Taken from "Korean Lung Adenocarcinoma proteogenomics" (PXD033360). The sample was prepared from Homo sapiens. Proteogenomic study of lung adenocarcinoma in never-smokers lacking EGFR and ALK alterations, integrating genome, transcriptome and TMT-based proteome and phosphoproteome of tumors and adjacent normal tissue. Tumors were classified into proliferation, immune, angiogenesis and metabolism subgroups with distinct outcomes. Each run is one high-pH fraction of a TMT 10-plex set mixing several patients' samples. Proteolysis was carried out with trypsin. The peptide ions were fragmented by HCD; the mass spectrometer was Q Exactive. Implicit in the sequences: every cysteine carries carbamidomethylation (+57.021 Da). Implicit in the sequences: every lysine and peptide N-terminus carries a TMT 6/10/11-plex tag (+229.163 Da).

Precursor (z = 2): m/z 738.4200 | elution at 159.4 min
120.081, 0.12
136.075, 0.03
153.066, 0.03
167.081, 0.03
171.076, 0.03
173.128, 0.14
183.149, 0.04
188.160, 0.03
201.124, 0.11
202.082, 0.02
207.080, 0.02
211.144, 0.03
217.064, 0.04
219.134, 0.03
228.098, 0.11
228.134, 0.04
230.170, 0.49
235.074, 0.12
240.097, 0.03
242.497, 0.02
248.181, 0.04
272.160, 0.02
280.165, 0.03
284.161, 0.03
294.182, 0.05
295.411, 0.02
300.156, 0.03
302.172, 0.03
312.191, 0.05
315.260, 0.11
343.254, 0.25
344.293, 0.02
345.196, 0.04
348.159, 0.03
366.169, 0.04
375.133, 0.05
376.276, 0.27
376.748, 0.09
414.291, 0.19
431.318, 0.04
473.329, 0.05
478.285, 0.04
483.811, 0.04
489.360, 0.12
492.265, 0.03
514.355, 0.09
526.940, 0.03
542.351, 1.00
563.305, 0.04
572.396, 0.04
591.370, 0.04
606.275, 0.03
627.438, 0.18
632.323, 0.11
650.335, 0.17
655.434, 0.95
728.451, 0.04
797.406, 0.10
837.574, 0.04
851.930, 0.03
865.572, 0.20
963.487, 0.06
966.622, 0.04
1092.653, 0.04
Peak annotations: 219.13 is y2 +SI | 366.17 is y3 +M(ox) | 343.25 is b1 +I | 414.29 is b2 +A | 542.35 is b3 +Q | 655.43 is b4 +L | 865.57 is b6 +PL | 966.62 is b7 +T | 201.12 is y2-H2O | 302.17 is y3-CH4SO | 348.16 is y3-H2O | 1092.65 is b9-H2O | 315.26 is a1 | 514.36 is a3 | 627.44 is a4 | 837.57 is a6 | 183.15 is internal-LP-CO | 207.08 is internal-SM(ox)-CO | 211.14 is internal-LP | 217.06 is internal-SM(ox)-H2O | 235.07 is internal-SM(ox) | 272.16 is internal-LTG | 294.18 is internal-PLT-H2O | 312.19 is internal-PLT | 230.17 is tag ion
Best hit: IAQLPLTGSM(ox)SI [firm]
PTMs: oxidation on M10
Molecular formula: C62[13C]4H115N14[15N]O20S
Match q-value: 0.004
Source protein: Pigment epithelium-derived factor (SERPINF1, P36955)
Position in protein: 263-274
Organism: Homo sapiens
Specificity: one end was not made by the enzyme
Order taken from the database: P5-L6, G8-S9, S11-I12